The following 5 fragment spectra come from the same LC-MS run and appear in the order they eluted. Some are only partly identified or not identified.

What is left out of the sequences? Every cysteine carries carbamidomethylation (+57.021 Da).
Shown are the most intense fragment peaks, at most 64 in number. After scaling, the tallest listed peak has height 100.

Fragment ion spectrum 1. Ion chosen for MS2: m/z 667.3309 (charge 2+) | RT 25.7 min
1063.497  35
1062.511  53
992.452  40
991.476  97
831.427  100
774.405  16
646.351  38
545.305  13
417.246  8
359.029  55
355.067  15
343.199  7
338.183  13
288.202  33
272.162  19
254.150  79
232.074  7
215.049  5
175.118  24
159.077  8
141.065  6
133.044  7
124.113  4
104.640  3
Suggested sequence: no confident match

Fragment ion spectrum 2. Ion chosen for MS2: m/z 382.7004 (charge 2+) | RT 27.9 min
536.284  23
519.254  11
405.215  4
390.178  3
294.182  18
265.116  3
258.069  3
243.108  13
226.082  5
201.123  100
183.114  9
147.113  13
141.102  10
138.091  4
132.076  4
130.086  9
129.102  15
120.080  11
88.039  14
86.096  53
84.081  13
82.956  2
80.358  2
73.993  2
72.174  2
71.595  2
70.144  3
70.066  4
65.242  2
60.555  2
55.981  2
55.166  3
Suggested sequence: no peptide assigned

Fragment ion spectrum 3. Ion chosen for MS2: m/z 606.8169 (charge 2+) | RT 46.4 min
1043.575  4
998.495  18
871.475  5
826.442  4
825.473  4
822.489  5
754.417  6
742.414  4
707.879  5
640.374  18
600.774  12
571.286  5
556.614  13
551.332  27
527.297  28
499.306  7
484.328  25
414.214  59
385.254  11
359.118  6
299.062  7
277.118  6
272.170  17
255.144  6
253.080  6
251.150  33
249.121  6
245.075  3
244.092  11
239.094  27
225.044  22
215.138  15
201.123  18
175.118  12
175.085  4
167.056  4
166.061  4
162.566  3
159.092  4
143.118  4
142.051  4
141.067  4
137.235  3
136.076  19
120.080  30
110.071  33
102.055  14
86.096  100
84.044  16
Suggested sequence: no peptide assigned

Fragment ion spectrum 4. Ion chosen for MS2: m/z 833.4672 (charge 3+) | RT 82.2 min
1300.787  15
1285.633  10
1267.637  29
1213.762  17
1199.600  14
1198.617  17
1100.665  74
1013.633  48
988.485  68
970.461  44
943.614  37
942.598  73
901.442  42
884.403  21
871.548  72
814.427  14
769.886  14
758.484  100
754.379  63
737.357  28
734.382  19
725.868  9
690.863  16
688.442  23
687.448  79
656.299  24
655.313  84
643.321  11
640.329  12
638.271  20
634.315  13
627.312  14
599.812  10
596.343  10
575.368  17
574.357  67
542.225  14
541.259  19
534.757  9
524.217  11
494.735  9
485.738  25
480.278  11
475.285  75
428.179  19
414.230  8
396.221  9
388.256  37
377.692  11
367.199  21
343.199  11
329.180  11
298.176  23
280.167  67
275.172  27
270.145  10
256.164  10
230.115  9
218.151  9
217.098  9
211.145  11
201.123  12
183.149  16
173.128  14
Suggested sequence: NPDTNIVFSPLSISAALALVSLGAK
Certainty: very likely, 90%
Competing matches: NPDTNIVFSPLSISAALAIVSLGAK [long shot, 5%]
These differ only by I and L, which have the same mass.
Error: +0.2 ppm
Peak labels (top candidate):
1300.787  15 [y14]
1285.633  10 [b12]
1267.637  29 [b12-H2O]
1213.762  17 [y13]
1199.600  14 [?]
1198.617  17 [b11]
1100.665  74 [y12]
1013.633  48 [y11]
988.485  68 [b9]
970.461  44 [b9-H2O]
943.614  37 [?]
942.598  73 [y10]
901.442  42 [b8]
884.403  21 [b8-NH3]
871.548  72 [y9]
814.427  14 [?]
769.886  14 [?]
758.484  100 [y8]
754.379  63 [b7]
737.357  28 [b7-NH3]
734.382  19 [?]
725.868  9 [?]
690.863  16 [?]
688.442  23 [?]
687.448  79 [y7]
656.299  24 [?]
655.313  84 [b6]
643.321  11 [?]
640.329  12 [internal PDTNIV]
638.271  20 [b6-NH3]
634.315  13 [?]
627.312  14 [a6]
599.812  10 [?]
596.343  10 [?]
575.368  17 [?]
574.357  67 [y6]
542.225  14 [b5]
541.259  19 [internal PDTNI]
534.757  9 [?]
524.217  11 [b5-H2O]
494.735  9 [?]
485.738  25 [?]
480.278  11 [?]
475.285  75 [y5]
428.179  19 [b4]
414.230  8 [?]
396.221  9 [?]
388.256  37 [y4]
377.692  11 [?]
367.199  21 [?]
343.199  11 [internal ISAA]
329.180  11 [internal TNI]
298.176  23 [internal SPL]
280.167  67 [internal SPL-H2O]
275.172  27 [y3]
270.145  10 [?]
256.164  10 [internal AAL]
230.115  9 [internal SAA]
218.151  9 [y2]
217.098  9 [?]
211.145  11 [internal PL]
201.123  12 [y2-NH3]
183.149  16 [internal PL-CO]
173.128  14 [?]

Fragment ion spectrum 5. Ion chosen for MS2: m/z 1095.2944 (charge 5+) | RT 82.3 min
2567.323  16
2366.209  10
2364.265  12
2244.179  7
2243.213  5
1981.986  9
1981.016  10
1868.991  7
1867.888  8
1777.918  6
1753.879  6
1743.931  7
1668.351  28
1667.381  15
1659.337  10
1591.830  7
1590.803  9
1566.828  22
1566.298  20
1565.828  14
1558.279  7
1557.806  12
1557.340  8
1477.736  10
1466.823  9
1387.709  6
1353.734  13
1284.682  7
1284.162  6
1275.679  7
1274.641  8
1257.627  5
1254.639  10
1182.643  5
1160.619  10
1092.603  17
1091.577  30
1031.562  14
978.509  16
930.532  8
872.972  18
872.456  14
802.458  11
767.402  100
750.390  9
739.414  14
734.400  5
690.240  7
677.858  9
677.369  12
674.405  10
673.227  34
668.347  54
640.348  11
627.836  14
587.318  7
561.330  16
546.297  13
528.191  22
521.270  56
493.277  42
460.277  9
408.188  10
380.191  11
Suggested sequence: unidentified

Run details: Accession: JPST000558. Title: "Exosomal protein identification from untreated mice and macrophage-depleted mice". In terms of species, the sample is from Mus musculus. The study asks which proteins on plasma-derived exosomes may relate to exosome clearance, which is delayed in mice lacking macrophages. Exosomes from the plasma of macrophage-depleted mice and of untreated control mice were compared by proteomics, with three samples per group. Recorded for this sample: material: plasma-derived exosomes; treatment: macrophage depletion. Digestion protease: trypsin. The instrument used was Q Exactive.